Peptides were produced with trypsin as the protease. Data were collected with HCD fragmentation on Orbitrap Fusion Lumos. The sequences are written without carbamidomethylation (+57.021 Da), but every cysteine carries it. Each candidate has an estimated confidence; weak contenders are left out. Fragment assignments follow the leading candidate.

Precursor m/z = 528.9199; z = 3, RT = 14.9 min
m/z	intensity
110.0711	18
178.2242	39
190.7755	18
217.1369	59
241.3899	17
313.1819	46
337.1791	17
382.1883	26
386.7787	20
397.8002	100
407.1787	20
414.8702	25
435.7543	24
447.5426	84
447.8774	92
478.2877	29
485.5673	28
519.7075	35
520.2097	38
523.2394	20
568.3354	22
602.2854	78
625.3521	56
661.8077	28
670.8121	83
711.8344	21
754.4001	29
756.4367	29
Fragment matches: 568.3354 y5, 625.3521 y6, 313.1819 y6++, 754.4001 y7, 602.2854 y11++, 670.8121 y12++, 447.5426 y12+++, 382.1883 b3, 661.8077 y12-H2O++, 407.1787 b7-H2O++, 217.1369 a2, 523.2394 parent-NH3+++, 110.0711 imm(H), 447.8774 y12+++ isotope
First choice: MLHSCTTEGGAHRK, probability 90%
Monoisotopic mass: 1583.7297 Da
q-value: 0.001
Residues whose order the peaks leave open: M1-L2, S4-T7, G10-K14